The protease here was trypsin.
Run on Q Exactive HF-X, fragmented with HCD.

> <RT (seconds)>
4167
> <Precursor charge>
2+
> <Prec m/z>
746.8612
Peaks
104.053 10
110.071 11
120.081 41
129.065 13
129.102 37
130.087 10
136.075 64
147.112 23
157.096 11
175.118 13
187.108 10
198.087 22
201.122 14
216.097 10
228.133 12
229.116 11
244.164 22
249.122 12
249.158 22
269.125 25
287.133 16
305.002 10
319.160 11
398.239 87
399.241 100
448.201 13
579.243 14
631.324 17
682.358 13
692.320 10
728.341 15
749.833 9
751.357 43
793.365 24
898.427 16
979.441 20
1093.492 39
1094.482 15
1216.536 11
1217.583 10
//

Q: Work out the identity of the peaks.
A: y1 +K (147.11) | y3 +GD (319.16) | y4 +E (448.20) | y5 +M (579.24) | y6 +L (692.32) | y7 +T (793.37) | y8 +W (979.44) | y9 +N (1093.49) | b2 +GA (129.07) | b3 +S (216.10) | b4 +A (287.13) | y1-H2O (129.10) | y1-NH3 (130.09) | b3-H2O (198.09) | b4-H2O (269.13) | imm(M) (104.05)

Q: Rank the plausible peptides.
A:
1. GASAINWTLMEGDK (prob. 0.99)

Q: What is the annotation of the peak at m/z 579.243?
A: m/z 579.243 is identified as y5, representing the last 5 residues (MEGDK), charge 1+.

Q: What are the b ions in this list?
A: b2, b3 and b4.

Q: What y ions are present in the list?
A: y1, y3, y4, y5, y6, y7, y8 and y9.

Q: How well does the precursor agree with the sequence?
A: The m/z should be 746.8587 in theory, so the error is +3.4 ppm.